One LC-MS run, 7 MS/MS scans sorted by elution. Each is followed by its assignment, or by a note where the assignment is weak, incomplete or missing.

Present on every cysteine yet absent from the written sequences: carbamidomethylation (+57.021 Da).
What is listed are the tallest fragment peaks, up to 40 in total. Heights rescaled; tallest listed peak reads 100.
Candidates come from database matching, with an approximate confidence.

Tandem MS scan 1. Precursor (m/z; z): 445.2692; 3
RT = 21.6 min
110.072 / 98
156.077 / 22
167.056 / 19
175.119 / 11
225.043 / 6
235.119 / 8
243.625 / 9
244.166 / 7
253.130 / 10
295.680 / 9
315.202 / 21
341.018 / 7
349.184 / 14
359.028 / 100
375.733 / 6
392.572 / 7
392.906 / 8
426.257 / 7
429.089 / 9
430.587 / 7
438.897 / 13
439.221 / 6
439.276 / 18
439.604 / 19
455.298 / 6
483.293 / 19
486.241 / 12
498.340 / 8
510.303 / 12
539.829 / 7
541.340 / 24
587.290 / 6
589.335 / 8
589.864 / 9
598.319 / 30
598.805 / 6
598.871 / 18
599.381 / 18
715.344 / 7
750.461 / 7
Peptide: LVAQATSGAKFLK
Est. probability: 40%
Other contenders: another sequence or form [60%]
Peaks accounted for: b5 483.29 | y7 750.46 | y8^2 426.26 | a5 455.30 | y7^2 375.73

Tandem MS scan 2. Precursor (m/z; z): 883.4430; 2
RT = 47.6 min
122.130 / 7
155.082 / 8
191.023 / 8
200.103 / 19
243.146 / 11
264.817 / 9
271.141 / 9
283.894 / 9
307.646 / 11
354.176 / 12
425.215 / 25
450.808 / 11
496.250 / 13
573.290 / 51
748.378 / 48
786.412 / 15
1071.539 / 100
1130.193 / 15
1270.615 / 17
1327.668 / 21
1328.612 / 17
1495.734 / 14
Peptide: no reliable match

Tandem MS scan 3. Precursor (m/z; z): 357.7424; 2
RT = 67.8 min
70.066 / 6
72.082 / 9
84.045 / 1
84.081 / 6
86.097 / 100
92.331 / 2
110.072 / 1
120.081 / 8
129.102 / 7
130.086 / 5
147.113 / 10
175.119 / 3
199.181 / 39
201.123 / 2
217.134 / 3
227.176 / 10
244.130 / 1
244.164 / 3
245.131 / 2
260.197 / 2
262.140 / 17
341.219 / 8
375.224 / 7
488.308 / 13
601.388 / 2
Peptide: unknown

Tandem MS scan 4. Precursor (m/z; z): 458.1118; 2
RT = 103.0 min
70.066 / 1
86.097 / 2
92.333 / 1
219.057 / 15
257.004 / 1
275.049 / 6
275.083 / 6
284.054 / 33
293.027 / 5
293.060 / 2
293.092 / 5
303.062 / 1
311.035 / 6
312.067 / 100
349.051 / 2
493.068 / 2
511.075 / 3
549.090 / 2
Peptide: unassigned

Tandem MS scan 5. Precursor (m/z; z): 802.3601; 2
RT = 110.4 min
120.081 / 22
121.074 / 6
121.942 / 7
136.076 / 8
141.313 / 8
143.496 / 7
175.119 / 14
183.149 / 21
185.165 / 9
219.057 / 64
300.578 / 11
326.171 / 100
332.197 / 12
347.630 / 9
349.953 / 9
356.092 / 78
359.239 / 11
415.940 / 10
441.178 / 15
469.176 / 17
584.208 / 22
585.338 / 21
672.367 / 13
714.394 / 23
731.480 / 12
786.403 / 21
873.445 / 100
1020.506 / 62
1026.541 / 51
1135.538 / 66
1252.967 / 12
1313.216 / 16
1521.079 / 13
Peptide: no confident match

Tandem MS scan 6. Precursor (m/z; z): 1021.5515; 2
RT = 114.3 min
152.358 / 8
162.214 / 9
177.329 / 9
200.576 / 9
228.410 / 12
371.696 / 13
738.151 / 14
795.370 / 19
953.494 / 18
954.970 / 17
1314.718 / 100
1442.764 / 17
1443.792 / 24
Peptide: VAMANIQPQMLVAGATSIAR
Est. probability: 60%
Other contenders: another sequence or form [40%]
Peaks accounted for: y13 1314.72 | b9 953.49 | y14 1442.76

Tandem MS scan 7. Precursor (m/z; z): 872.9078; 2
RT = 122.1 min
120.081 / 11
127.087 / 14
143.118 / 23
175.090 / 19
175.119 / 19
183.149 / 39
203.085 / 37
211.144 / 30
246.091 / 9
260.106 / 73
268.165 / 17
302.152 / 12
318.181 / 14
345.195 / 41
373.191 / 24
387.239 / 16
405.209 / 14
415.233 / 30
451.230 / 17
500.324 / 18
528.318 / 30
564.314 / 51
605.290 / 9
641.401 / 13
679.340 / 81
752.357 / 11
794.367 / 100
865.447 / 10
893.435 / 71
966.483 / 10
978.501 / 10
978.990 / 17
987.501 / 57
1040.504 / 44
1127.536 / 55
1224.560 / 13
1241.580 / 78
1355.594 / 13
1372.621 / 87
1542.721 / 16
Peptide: no reliable match
Several fragments fit a peptide of similar m/z: IPIGFIPLGQTSSLSHTLFAESGNK [z=3] - b2 211.14 | y4 405.21 | b5 528.32 | y6 605.29 | b6 641.40 | y7 752.36 | y8 865.45 | y9 966.48

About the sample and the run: Material from Mus musculus was analysed. Protein digestion was performed with trypsin. Mass spectrometer: Q Exactive. Fragmentation method: HCD.